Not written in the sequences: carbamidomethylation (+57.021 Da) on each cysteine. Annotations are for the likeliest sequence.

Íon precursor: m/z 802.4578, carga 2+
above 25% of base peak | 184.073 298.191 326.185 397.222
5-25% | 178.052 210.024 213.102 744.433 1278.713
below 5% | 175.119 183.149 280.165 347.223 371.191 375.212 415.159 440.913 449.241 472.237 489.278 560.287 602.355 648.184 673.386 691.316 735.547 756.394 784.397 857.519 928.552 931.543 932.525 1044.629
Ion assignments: 347.22 = y3 +LSK | 931.54 = y8 | 1044.63 = y9 +L | 1278.71 = y11 +AY | 326.19 = b2 +[Delta:H(2)C(2)]-LW | 397.22 = b3 +A | 560.29 = b4 +Y | 298.19 = a2 | 371.19 = internal IQE | 449.24 = internal AYLT | 472.24 = internal TIQE
Peptide call: [Delta:H(2)C(2)]-LWAYLTIQELLSK
Confidence: 0.40

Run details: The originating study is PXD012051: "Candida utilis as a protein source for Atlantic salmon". The specimen is from Salmo salar. Conditions of this sample: material: blood plasma. The sample was digested using trypsin. MS used: Q Exactive.